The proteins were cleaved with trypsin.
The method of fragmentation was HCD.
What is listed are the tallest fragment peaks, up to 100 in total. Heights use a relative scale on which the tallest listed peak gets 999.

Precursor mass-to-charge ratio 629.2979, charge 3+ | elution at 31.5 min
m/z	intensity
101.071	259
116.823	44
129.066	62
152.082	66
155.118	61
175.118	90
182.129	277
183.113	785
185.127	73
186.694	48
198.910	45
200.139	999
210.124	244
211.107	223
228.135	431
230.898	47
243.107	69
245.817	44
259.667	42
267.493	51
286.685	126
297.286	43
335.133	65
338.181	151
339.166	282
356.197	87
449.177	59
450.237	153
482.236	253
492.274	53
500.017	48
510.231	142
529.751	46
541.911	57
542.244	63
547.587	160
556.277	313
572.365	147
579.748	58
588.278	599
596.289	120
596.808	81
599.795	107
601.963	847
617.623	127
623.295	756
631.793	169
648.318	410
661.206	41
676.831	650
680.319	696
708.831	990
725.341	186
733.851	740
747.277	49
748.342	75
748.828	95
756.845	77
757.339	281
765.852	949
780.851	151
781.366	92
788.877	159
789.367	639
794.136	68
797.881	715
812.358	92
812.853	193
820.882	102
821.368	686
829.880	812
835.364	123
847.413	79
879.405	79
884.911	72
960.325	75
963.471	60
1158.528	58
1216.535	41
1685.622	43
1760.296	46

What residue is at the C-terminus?
Residue: arginine (R).

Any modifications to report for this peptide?
Yes. Present: oxidation on M11.

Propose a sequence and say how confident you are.
QVQNGPSPDEM(ox)DIQRR (firm)

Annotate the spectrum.
200.139 -> a2 | 708.831 -> y12²⁺ | 765.852 -> y13²⁺ | 829.880 -> y14²⁺ | 623.295 -> precursor-H2O³⁺ | 733.851 -> y13-CH4SO²⁺ | 797.881 -> y14-CH4SO²⁺ | 680.319 -> y11²⁺ | 821.368 -> y14-NH3²⁺ | 676.831 -> y12-CH4SO²⁺ | 588.278 -> y9²⁺ | 228.135 -> b2 | 648.318 -> y11-CH4SO²⁺ | 556.277 -> y9-CH4SO²⁺ | 339.166 -> b3-NH3 | 757.339 -> y13-NH3²⁺ | 101.071 -> a1 | 482.236 -> y7²⁺ | 210.124 -> b2-H2O | 211.107 -> b2-NH3 | 631.793 -> y10²⁺ | 450.237 -> y7-CH4SO²⁺ | 338.181 -> b3-H2O | 572.365 -> y4 | 510.231 -> b5-NH3 | 286.685 -> y4²⁺ | 599.795 -> y10-CH4SO²⁺ | 820.882 -> y14-H2O²⁺ | 175.118 -> y1 | 356.197 -> b3 | 756.845 -> y13-H2O²⁺ | 243.107 -> internal QN | 963.471 -> y7 | 1158.528 -> y9-NH3

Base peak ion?
Peak at m/z 200.139, assigned a2: the first 2 residues (QV), charge 1+, minus CO.

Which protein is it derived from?
Ena/VASP-like protein (EVL, Q9UI08), residues 124 to 139.